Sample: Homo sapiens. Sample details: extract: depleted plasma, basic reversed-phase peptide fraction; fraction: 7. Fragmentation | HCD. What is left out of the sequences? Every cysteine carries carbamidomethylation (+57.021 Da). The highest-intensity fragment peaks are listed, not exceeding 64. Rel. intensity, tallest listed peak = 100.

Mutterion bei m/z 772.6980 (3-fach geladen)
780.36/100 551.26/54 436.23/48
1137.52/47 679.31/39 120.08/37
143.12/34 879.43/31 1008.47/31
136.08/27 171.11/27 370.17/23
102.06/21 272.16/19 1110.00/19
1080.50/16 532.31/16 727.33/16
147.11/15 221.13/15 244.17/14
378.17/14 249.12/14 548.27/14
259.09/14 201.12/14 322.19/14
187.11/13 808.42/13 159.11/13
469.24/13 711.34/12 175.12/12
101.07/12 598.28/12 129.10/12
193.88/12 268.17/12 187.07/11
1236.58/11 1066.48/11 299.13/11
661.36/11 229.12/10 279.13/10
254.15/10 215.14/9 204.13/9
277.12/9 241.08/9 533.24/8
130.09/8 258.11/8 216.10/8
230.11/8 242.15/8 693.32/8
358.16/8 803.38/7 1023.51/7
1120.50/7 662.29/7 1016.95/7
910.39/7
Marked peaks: 175.12 [y1], 322.19 [y2], 436.23 [y3], 551.26 [y4], 679.31 [y5], 780.36 [y6], 879.43 [y7], 1008.47 [y8], 1137.52 [y9], 1236.58 [y10], 803.38 [y14++], 171.11 [b2], 272.16 [b3], 548.27 [b5], 711.34 [b6], 1080.50 [b10], 662.29 [y5-NH3], 254.15 [b3-H2O], 693.32 [b6-H2O], 143.12 [a2], 244.17 [a3], 201.12 [internal VT], 221.13 [internal TF-CO], 229.12 [internal VE], 230.11 [internal TQ], 241.08 [internal EE-H2O], 249.12 [internal TF], 259.09 [internal EE], 277.12 [internal FE], 299.13 [internal PSN], 358.16 [internal VEE], 370.17 [internal PSNA], 378.17 [internal TFE], 469.24 [internal PSNAV], 598.28 [internal PSNAVE], 101.07 [imm(Q)], 102.06 [imm(E)], 120.08 [imm(F)], 136.08 [imm(Y)]
Top candidate: AVTFEYPSNAVEEVTQN[Deamidated]NFR
Probability: 0.90
Other possibilities: AVTFEYPSNAVEEVTQNN[Deamidated]FR - 0.10
PTMs: deamidation on N17 | Elemental formula: C102H150N26O36 | Calculated monoisotopic mass: 2315.0706 Da | Precursor error: +0.7 ppm | Protein match: Inter-alpha-trypsin inhibitor heavy chain H4 (ITIH4, Q14624) | Residues: 464-483 | Residues the ladder does not order: A1-V2, F4-E5, P7-A10